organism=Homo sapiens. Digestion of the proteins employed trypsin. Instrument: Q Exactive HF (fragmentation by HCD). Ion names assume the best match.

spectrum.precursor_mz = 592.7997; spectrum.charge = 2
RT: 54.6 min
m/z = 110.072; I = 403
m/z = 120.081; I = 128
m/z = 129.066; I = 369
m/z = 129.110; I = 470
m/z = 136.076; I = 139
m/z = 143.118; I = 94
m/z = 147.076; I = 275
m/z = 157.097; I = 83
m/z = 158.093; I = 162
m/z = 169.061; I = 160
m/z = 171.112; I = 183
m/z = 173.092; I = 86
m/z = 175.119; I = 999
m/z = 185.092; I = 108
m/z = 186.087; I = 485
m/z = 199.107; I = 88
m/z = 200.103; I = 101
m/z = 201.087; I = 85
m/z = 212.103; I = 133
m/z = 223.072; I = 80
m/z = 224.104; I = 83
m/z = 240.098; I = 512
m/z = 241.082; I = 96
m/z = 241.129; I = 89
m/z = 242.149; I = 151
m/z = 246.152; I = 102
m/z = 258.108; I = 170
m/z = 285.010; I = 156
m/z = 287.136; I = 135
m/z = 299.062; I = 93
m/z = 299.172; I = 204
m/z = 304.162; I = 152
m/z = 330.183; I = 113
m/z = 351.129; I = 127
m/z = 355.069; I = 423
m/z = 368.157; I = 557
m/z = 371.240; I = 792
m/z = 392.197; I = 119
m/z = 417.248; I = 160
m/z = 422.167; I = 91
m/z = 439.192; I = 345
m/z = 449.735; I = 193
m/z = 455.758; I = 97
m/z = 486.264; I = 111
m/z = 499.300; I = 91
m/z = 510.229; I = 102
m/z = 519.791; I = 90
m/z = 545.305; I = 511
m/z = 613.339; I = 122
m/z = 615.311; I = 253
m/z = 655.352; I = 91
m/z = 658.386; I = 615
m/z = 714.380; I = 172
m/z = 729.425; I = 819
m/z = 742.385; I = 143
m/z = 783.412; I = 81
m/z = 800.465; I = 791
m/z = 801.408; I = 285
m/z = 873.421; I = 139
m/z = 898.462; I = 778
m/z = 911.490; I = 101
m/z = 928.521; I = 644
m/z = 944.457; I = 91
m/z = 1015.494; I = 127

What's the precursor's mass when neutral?
The value is 1183.585 Da, the product of (m/z − 1.00728) and 2.

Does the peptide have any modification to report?
No, nothing to report.

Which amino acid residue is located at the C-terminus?
Arginine, written R.

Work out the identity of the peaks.
mz,ion
158.093,a2
169.061,b2-NH3
175.119,y1
186.087,b2
287.136,b3
371.240,y3
449.735,y8(2+)
486.264,y4
615.311,y5
714.380,y6
801.408,y7
898.462,y8

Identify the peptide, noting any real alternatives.
ANTPSVEDPVR (99%)